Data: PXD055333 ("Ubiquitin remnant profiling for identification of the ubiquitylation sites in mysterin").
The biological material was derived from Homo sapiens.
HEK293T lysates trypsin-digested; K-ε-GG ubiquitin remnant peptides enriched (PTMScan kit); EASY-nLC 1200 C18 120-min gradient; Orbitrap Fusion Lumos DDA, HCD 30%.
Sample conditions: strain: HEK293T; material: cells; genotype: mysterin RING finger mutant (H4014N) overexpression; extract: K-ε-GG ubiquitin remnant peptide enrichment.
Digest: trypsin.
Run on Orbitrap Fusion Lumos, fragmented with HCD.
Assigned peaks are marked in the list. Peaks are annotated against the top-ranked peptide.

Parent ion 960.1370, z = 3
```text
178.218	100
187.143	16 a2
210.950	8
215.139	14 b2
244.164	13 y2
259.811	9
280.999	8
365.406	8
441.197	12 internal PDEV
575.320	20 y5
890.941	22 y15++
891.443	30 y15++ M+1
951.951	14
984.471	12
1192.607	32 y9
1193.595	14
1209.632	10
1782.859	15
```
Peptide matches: {"TLGTPDEVVWPGVTSM[+15.9949]PDYK[+114.0429]PSFPK": "uncertain, 60%"}
Neutral mass: 2877.389 Da